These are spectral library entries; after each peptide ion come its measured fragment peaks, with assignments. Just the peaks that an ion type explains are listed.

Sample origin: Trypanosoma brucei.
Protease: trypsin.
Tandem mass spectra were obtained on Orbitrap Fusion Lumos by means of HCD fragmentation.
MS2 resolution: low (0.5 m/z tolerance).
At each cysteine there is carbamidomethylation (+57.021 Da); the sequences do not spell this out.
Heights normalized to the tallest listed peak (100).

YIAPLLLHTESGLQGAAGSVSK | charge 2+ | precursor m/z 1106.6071
234.09 57 y2+
249.13 58 a2+
277.18 54 b2+
315.18 25 y3-H2O+
333.23 36 y3+
348.20 38 b3+
445.21 49 b4+
477.30 42 y5+
530.27 27 a5+ or y6-H2O+
540.29 31 b5-H2O+
548.34 42 y6+
558.30 29 b5+
659.36 24 y8-NH3+
671.44 47 b6+
676.43 41 y8+
797.59 29 b15++
804.47 44 y9+
805.42 29 y9+ iso1
819.01 28 y17-H2O++
893.50 28 a8+
933.33 91 y19++
968.77 60 y20++
1061.59 47 y12+
1097.60 26 p-H2O++
1098.41 27 p-NH3++
1190.74 39 y13+
1291.76 65 y14+
1292.76 46 y14+ iso1
1428.80 100 y15+
1429.78 74 y15+ iso1
1541.89 37 y16+
1542.90 39 y16+ iso1
Certainty: near certain, 99%

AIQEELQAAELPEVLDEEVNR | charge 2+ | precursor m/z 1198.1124
157.11 13 y1-H2O+ or a2+
175.12 12 y1+
185.11 15 b2+
313.22 27 b3+
371.25 16 y3-NH3+
442.27 24 b4+
500.27 19 y4-NH3+
517.37 20 y4+
553.29 15 b5-H2O+
554.29 16 b5-NH3+
571.35 50 b5+
572.25 16 b5+ iso1
628.36 17 y5-H2O+
646.33 56 y5+
647.38 13 y5+ iso1
684.43 30 b6+
685.42 13 b6+ iso1
761.41 22 y6+
812.51 21 b7+
874.54 31 y7+
875.54 12 y7+ iso1
883.53 36 b8+
884.53 20 b8+ iso1
954.59 22 b9+
973.53 18 y8+
1083.65 17 b10+
1084.72 11 b10+ iso1
1182.71 15 y10-NH3+
1312.76 86 y11+
1313.77 53 y11+ iso1
1423.81 15 y12-H2O+
1441.84 75 y12+
1442.80 57 y12+ iso1
1512.87 100 y13+
1513.87 69 y13+ iso1
1583.90 96 y14+
1584.86 68 y14+ iso1
1694.94 22 y15-NH3+
1695.92 16 y15-NH3+ iso1
1711.93 32 y15+
1712.93 31 y15+ iso1
1825.06 22 y16+
1826.07 19 y16+ iso1
Certainty: near certain, 99%

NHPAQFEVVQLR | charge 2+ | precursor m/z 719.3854
157.10 5 y1-H2O+
158.10 5 y1-NH3+
175.18 15 y1+
224.17 16 a2+
235.14 66 b2-NH3+
252.20 74 b2+
288.19 5 y2+
349.20 5 b3+
416.29 7 y3+
515.38 6 y4+
614.49 8 y5+
743.51 10 y6+
890.58 17 y7+
891.63 7 y7+ iso1
1001.62 4 y8-NH3+
1018.65 12 y8+
1019.64 6 y8+ iso1
1089.69 13 y9+
1090.70 8 y9+ iso1
1169.73 5 y10-NH3+
1186.76 100 y10+
1187.70 73 y10+ iso1
Certainty: near certain, 99%

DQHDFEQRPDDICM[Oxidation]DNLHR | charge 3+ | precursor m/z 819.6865
175.16 83 y1+
363.21 23 b3-H2O+
364.18 23 b3-NH3+
381.21 31 b3+
496.26 33 b4+
539.35 60 y4+
577.38 58 b9++
654.53 22 y5+
692.54 29 b11++ or y11-H2O++
701.40 19 y11++
738.79 78 y17+++
754.27 57 b6-H2O+
755.42 32 b6-H2O+ iso1
772.43 23 b6+
779.39 20 y12++
784.35 23 y6-NH3+
801.44 63 y6+
843.59 27 y13++
908.08 31 y14++
981.82 58 y15++
1039.30 100 y16++
1107.81 40 y17++
Certainty: near certain, 99%